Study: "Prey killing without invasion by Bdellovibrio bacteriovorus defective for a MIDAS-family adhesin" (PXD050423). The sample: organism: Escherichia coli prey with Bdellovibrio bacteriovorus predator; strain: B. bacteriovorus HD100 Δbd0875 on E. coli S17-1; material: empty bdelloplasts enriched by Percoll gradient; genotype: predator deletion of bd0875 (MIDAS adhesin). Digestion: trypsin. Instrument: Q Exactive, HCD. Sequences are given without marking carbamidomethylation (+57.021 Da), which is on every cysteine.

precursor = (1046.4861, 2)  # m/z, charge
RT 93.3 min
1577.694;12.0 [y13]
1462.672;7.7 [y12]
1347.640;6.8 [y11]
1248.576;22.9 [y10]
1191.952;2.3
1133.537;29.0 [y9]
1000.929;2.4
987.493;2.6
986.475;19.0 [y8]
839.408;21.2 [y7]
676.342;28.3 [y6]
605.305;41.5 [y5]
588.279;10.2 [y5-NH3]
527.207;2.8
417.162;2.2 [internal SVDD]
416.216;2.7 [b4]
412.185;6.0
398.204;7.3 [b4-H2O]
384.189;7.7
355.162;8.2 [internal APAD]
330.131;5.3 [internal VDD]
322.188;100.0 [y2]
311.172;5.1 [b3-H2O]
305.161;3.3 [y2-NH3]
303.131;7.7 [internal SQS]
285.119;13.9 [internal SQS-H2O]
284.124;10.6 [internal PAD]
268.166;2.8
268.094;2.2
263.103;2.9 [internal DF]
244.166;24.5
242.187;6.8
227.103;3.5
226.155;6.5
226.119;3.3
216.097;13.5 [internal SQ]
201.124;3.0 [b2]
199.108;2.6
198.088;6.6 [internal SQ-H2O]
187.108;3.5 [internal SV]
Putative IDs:
- ISQSVDDVDFFYAPADFR - 0.99
Monoisotopic mass: 2090.9585 Da
Precursor error: -0.4 ppm
Matched intensity: 84%
Bond coverage: 12 of 17
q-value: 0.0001
Precursor neutral mass: 2090.958 Da
Stretches of unproven order: I1-S2, Q3-S4, P14-D16, F17-R18